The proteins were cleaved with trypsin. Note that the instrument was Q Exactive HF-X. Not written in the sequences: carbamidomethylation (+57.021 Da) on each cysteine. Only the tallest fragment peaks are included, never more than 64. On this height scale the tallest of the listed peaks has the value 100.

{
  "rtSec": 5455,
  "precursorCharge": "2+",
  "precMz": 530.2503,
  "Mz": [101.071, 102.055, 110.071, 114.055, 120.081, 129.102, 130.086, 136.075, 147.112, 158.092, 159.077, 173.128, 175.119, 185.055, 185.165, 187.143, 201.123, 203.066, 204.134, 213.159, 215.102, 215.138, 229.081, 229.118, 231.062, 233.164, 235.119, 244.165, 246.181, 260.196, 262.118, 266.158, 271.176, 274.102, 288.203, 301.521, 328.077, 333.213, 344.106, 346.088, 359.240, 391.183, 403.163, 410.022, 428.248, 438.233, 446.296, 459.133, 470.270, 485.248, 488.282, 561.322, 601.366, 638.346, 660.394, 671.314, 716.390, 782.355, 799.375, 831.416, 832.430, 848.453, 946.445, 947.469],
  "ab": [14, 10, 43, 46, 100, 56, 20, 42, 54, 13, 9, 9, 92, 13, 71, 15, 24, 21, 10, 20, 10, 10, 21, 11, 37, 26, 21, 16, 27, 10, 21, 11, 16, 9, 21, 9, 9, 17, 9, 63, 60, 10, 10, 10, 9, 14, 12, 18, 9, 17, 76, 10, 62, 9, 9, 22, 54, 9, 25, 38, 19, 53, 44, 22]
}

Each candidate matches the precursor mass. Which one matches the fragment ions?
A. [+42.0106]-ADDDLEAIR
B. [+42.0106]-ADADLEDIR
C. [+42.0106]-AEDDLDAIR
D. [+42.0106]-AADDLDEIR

The answer is A.

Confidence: 99%
Peak labels:
102.055,Imm-E
114.055,b1
158.092,y1-NH3
175.119,y1
229.081,b2
271.176,y2-NH3
288.203,y2
344.106,b3
346.088,internal-DDD
359.240,y3
459.133,b4
470.270,y4-H2O
488.282,y4
601.366,y5
716.390,y6
831.416,y7
946.445,y8